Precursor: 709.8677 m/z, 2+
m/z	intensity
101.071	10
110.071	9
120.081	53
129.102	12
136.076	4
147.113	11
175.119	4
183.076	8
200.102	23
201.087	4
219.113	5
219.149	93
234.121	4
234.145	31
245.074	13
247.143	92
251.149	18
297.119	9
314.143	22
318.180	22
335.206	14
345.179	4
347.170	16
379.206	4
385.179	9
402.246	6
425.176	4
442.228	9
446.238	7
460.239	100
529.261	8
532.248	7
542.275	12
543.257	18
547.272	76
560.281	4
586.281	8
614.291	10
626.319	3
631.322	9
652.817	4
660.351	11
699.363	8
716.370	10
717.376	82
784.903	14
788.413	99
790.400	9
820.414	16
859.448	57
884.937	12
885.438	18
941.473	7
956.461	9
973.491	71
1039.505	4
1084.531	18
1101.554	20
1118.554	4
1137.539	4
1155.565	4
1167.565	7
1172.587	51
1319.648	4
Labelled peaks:
  147.113 y1 +K
  234.145 y2 +S
  460.239 y4 +PE
  547.272 y5 +S
  660.351 y6 +L
  717.376 y7 +G
  788.413 y8 +A
  859.448 y9 +A
  973.491 y10 +N
  1101.554 y11 +Q
  1172.587 y12 +A
  1319.648 y13 +F
  247.143 b2 +VF
  318.180 b3 +A
  446.238 b4 +Q
  560.281 b5 +N
  631.322 b6 +A
  129.102 y1-H2O
  345.179 y3-H2O
  442.228 y4-H2O
  529.261 y5-H2O
  699.363 y7-H2O
  956.461 y10-NH3
  1084.531 y11-NH3
  1155.565 y12-NH3
  542.275 b5-H2O
  543.257 b5-NH3
  614.291 b6-NH3
  941.473 b10-H2O
  1167.565 b12-H2O
  219.149 a2
  200.102 int. AQ
  219.113 int. FA
  314.143 int. AQN
  347.170 int. FAQ
  385.179 int. AQNA
  101.071 imm Q
  120.081 imm F
Ranking: {"VFAQNAAGLSPESK": "secure"}
Calculated monoisotopic mass: 1417.7201 Da; Precursor mass error: +0.5 ppm; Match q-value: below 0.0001; Measured neutral mass: 1417.721 Da

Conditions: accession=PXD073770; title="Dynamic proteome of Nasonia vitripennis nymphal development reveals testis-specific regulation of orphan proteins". The sample analysed here came from Nasonia vitripennis. Peptides were produced with trypsin as the protease. The mass spectrometer was Q Exactive HF.